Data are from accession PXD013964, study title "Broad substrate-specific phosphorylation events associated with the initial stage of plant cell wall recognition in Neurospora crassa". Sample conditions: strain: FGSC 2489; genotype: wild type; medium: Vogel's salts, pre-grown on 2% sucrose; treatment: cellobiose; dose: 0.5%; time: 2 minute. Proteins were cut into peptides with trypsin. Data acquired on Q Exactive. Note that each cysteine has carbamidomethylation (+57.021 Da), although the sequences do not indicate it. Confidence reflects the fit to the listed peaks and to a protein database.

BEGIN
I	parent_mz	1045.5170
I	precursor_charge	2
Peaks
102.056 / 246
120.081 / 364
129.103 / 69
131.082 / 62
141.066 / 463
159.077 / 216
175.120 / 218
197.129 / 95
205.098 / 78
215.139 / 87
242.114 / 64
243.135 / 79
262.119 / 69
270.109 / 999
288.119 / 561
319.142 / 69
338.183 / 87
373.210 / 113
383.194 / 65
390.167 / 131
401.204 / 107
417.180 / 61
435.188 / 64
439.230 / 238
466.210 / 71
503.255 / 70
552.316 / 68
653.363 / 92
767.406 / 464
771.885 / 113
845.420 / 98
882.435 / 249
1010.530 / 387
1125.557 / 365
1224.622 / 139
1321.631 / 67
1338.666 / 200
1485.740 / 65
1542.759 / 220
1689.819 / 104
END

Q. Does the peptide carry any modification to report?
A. None to report.

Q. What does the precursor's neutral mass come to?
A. The neutral mass is 2089.019 Da, from (m/z − 1.00728) × 2.

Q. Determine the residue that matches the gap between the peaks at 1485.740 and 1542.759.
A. Measured gap 57.019 versus residue mass 57.021: a match to glycine (G).

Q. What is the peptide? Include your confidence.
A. GTEIFGFNVDKDNTITYR
Confidence: 99%
Other possibilities: none found

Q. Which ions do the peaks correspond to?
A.
imm(E)	102.056
imm(F)	120.081
a2+	131.082
b2-H2O+	141.066
b2+	159.077
y1+	175.120
internal TI-H2O	197.129
internal FG	205.098
internal TI	215.139
internal EI	243.135
internal FN	262.119
b3-H2O+	270.109
b3+	288.119
internal GFN	319.142
y2+	338.183
a4+	373.210
b4-H2O+	383.194
b4+	401.204
y3+	439.230
internal FGFN	466.210
y4+	552.316
y5+	653.363
y6+	767.406
y13++	771.885
y14++	845.420
y7+	882.435
y8+	1010.530
y9+	1125.557
y10+	1224.622
y11-NH3+	1321.631
y11+	1338.666
y12+	1485.740
y13+	1542.759
y14+	1689.819

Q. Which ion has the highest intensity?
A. m/z 270.109 is due to b3-H2O+, that is, the first 3 residues (GTE), charge 1+ after loss of water.

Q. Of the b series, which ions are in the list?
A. b2, b3 and b4.

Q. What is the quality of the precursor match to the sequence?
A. Calc. m/z 1045.5131, error +3.7 ppm.

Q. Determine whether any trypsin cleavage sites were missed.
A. Cleavage was missed after K11, for a total of 1.